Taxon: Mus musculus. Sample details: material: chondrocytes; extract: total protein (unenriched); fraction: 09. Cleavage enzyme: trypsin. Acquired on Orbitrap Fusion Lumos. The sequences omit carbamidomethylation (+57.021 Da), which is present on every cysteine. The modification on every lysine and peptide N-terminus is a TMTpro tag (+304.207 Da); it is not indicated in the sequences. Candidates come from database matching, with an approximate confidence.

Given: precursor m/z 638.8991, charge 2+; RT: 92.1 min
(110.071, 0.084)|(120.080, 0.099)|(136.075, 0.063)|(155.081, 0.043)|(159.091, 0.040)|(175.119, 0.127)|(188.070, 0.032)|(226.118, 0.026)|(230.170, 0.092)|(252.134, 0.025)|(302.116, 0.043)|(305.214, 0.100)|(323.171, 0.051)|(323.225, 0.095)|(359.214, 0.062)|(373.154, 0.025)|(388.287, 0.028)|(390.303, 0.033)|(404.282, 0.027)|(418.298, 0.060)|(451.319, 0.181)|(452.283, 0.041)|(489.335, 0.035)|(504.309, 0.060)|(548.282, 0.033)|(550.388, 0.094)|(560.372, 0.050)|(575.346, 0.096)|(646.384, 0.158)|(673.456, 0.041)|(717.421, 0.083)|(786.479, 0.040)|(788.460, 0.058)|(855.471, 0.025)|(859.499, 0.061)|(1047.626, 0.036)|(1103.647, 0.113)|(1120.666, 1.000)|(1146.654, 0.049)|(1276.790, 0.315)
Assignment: LAALSASLAR 99%
Mods: only the fixed ones
Monoisotopic mass: 1275.7835 Da
Error: +0.1 ppm
Bonds covered: 5 of 9
From protein: Pescadillo homolog (Pes1, Q9EQ61)
Protein's organism: Mus musculus
Neutral mass: 1275.784 Da
Order not shown by the fragments: S5-A9
Interpreted peaks: 175.119 y1 | 305.214 cleaved tag | 359.214 y7^2 | 390.303 a1 | 418.298 b1 | 489.335 b2 | 560.372 b3 | 673.456 b4 | 717.421 y7 | 788.460 y8 | 859.499 y9 | 1276.790 precursor